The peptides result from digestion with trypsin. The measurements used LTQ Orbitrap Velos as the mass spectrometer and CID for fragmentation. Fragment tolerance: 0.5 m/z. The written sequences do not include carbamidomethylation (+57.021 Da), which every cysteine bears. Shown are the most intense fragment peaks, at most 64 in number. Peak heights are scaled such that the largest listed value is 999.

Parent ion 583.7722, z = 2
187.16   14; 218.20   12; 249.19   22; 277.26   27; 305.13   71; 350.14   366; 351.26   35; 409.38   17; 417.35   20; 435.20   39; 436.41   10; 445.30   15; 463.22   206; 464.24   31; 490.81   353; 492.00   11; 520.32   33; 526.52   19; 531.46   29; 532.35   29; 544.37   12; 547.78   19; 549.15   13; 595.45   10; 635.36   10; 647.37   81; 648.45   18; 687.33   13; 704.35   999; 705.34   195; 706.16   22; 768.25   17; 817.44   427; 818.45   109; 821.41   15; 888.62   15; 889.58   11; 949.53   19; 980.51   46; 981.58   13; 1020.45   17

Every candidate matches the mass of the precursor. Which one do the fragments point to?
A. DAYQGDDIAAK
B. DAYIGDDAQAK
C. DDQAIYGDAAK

Answer: B (DAYIGDDAQAK).

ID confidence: almost certain, 99%
Peak assignments: 218.20 y2, 350.14 b3, 351.26 b3 M+1, 417.35 y4, 435.20 a4, 463.22 b4, 464.24 b4 M+1, 490.81 y9++, 520.32 b5, 532.35 y5, 647.37 y6, 648.45 y6 M+1, 704.35 y7, 705.34 y7 M+1, 817.44 y8, 818.45 y8 M+1, 821.41 b8, 980.51 y9, 981.58 y9 M+1, 1020.45 b10